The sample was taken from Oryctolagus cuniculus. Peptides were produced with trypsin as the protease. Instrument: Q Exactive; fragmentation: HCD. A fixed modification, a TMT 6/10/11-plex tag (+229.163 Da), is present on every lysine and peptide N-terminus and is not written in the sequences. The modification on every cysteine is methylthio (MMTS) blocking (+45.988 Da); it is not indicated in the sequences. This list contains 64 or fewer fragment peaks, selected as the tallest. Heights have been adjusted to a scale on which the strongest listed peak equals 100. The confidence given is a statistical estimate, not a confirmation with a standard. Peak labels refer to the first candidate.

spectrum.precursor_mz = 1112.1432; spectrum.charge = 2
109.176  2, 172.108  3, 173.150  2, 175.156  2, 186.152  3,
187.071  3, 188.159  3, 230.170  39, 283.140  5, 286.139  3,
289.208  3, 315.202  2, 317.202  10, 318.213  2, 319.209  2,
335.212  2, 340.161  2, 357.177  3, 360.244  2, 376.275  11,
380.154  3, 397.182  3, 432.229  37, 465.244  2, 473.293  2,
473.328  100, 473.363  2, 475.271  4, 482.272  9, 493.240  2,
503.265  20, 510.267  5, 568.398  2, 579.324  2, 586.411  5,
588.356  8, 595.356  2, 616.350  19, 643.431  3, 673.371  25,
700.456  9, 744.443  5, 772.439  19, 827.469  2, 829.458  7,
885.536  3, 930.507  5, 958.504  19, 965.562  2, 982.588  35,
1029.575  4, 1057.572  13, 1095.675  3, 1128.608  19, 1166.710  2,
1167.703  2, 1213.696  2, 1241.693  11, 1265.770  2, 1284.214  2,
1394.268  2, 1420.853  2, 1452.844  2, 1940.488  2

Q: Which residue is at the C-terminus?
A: Residue: lysine (K).

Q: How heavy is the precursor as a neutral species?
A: From (m/z − 1.00728) × 2 we get 2222.272 Da.

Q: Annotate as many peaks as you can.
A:
ion	m/z
int(DA)	187.071
cleaved tag	230.170
int(PGQ)	283.140
int(VGE)	286.139
a1	289.208
b1	317.202
int(PGQG)	340.161
int(DALG)	357.177
y1	376.275
int(PGQGG)	397.182
b2	432.229
y2	473.328
a3	475.271
b3	503.265
int(PGQGGL)	510.267
y3-H2O	568.398
y3	586.411
a4	588.356
b4	616.350
y4	643.431
b5	673.371
y5	700.456
a6	744.443
b6	772.439
b7	829.458
y7	885.536
a8	930.507
b8	958.504
y8-NH3	965.562
y8	982.588
a9	1029.575
b9	1057.572
y9	1095.675
b10	1128.608
y10	1166.710
y10 isotope	1167.703
a11	1213.696
b11	1241.693
y11	1265.770

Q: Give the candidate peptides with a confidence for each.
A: {"SDALGVGEVALPGQGGLPK": "high, 99%"}